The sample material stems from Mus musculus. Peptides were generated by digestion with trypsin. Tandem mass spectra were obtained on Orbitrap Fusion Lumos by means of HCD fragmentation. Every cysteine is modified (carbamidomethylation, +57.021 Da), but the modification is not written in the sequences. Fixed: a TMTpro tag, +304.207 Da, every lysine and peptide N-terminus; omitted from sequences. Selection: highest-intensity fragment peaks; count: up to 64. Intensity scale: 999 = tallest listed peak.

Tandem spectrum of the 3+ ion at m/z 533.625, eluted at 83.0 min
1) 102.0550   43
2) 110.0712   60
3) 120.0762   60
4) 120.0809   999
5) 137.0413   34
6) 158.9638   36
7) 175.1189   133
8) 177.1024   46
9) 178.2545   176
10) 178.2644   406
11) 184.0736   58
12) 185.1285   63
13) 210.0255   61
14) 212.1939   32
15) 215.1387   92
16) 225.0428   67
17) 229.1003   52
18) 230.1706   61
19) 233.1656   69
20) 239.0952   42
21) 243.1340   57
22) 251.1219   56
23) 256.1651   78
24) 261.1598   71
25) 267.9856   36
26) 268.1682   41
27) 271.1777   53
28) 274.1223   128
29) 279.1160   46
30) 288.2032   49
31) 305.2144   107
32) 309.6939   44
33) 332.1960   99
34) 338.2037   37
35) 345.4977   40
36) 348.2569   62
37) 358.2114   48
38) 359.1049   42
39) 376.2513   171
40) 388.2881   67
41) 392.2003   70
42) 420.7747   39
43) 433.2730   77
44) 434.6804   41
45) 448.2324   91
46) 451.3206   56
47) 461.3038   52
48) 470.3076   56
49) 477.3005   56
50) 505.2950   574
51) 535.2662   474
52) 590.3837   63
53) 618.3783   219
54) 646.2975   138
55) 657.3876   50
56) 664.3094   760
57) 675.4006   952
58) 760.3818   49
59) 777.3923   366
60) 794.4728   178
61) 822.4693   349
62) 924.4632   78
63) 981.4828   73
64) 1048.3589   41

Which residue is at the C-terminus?
Residue: arginine (R).

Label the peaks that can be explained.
[(175.1189, "y1+"), (288.2032, "y2+"), (448.2324, "y3+"), (535.2662, "y4+"), (664.3094, "y5+"), (777.3923, "y6+"), (924.4632, "y7+"), (981.4828, "y8+"), (376.2513, "b1+"), (505.2950, "b2+"), (618.3783, "b3+"), (675.4006, "b4+"), (822.4693, "b5+"), (271.1777, "y2-NH3+"), (646.2975, "y5-H2O+"), (657.3876, "b4-H2O+"), (348.2569, "a1+"), (477.3005, "a2+"), (590.3837, "a3+"), (794.4728, "a5+"), (215.1387, "internal-EL-CO"), (233.1656, "internal-FL-CO"), (243.1340, "internal-EL"), (261.1598, "internal-FL"), (274.1223, "internal-CL"), (102.0550, "imm(E)"), (120.0809, "imm(F)"), (305.2144, "cleaved tag")]

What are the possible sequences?
AELGFLESCLR, almost certain, 99%

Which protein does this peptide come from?
Geranylgeranyl transferase type-2 subunit alpha (Rabggta, Q9JHK4), residues 91 to 101.

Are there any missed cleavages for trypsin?
The peptide contains none.

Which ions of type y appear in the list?
y1, y2, y3, y4, y5, y6, y7 and y8.